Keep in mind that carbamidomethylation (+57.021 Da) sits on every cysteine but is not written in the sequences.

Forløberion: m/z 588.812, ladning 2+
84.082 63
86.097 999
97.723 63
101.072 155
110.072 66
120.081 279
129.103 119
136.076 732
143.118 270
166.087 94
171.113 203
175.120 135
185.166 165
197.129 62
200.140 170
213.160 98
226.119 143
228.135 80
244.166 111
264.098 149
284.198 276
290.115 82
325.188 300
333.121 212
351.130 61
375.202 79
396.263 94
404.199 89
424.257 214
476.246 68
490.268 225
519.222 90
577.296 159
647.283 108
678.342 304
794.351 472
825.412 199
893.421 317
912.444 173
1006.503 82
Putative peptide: GIIVFQDCPK (confident, 99%)
Chemical formula: C53H85N13O15S | Share of listed intensity explained: 51% | Cleavages seen: 7 of 9 | Observed mass: 1175.609 Da | Stretches of unproven order: G1-I2, P9-K10
Annotation:
244.166 → y2 +PK
404.199 → y3 +C
519.222 → y4 +D
647.283 → y5 +Q
794.351 → y6 +F
893.421 → y7 +V
1006.503 → y8 +I
171.113 → b2 +GI
284.198 → b3 +I
129.103 → y1-H2O
143.118 → a2
185.166 → int IV-CO
213.160 → int IV
375.202 → int VFQ
84.082 → imm(K-NH3)
86.097 → imm(L/I)
101.072 → imm(Q)
120.081 → imm(F)

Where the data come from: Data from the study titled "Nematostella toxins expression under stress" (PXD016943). The analysed material came from Nematostella vectensis. The study asks how abiotic stress affects venom (toxin) production in the sea anemone Nematostella vectensis from populations along a latitudinal cline. For proteomics, female polyps from a Massachusetts and a North Carolina population were exposed to a combined stress (heat, salinity, UV) or kept at control conditions, and their proteomes were compared by label-free quantification, with control and stress samples run in pairs and technical triplicates. Recorded for this sample: material: whole polyps (3 females pooled); strain: North Carolina population; treatment: control (20 °C, normal conditions). Digest: trypsin. For these measurements the instrument was Q Exactive and fragmentation was done by HCD.